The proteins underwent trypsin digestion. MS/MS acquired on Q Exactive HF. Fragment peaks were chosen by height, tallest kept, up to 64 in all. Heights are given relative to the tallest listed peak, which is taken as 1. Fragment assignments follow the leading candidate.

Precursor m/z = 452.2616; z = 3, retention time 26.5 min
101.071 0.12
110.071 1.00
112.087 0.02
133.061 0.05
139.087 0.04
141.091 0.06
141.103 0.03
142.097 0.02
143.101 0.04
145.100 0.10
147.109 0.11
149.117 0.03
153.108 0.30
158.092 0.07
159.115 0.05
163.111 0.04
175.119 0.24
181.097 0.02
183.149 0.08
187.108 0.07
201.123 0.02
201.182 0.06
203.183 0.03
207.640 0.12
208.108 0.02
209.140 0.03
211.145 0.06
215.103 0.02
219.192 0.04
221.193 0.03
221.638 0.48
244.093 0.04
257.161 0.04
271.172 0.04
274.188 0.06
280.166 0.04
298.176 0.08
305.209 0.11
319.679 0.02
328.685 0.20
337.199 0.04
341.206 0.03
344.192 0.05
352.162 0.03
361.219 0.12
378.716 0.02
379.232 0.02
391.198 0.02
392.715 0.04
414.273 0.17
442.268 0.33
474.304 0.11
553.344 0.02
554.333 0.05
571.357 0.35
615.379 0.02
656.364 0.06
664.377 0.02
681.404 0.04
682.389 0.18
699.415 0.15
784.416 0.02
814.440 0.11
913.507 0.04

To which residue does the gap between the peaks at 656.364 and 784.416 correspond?
Peak-to-peak difference 128.052; matches glutamine (Q), residue mass 128.059.

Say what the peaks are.
175.12 -> y1, 274.19 -> y2, 361.22 -> y3, 474.30 -> y4, 571.36 -> y5, 699.42 -> y6, 814.44 -> y7, 913.51 -> y8, 442.27 -> b1, 221.64 -> b1(2+), 271.17 -> b2(2+), 656.36 -> b3, 328.69 -> b3(2+), 784.42 -> b4, 392.72 -> b4(2+), 158.09 -> y1-NH3, 257.16 -> y2-NH3, 344.19 -> y3-NH3, 553.34 -> y5-H2O, 554.33 -> y5-NH3, 681.40 -> y6-H2O, 682.39 -> y6-NH3, 341.21 -> y6-H2O(2+), 319.68 -> b3-H2O(2+), 414.27 -> a1, 183.15 -> int(PL-CO), 187.11 -> int(SV), 201.12 -> int(LS), 211.15 -> int(PL), 215.10 -> int(VD), 244.09 -> int(DQ), 280.17 -> int(PLS-H2O), 298.18 -> int(PLS), 101.07 -> immonium Q, 110.07 -> immonium H, 112.09 -> immonium R-NH3, 305.21 -> tag ion

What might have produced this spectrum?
{"[iTRAQ8plex]-HVDQPLSVR": "confident"}

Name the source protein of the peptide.
Platelet-derived growth factor receptor beta (PDGFRB, A0A8C2NBM8), residues 546 to 554.